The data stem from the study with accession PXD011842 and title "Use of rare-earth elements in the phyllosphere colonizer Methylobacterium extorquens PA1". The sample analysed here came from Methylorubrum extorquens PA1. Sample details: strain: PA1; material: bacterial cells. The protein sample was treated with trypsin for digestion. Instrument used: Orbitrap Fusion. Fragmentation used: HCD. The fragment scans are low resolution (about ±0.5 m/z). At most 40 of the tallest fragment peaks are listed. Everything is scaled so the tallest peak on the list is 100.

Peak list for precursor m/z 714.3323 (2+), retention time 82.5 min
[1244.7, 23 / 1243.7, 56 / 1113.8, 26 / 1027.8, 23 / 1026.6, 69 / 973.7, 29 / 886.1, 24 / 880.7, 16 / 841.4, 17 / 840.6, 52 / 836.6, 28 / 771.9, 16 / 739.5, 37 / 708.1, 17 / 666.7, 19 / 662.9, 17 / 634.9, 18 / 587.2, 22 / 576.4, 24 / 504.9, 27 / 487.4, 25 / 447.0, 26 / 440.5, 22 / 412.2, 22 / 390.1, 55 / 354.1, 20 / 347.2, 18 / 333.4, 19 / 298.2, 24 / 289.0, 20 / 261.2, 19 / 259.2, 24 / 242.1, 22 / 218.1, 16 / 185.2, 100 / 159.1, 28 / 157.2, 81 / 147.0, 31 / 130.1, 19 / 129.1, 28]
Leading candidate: LAGC(cam)WTYWGWK
Conf.: 99%
Mass error: +0.6 ppm; Share of listed intensity explained: 57%; Cleavages seen: 9 of 10
Annotation: 147.0 (y1), 333.4 (y2), 390.1 (y3), 576.4 (y4), 739.5 (y5), 840.6 (y6), 1026.6 (y7), 1243.7 (y9), 185.2 (b2), 242.1 (b3), 129.1 (y1-H2O), 504.9 (y7-H2O++), 157.2 (a2), 159.1 (immonium W), 841.4 (y6 isotope), 1244.7 (y9 isotope)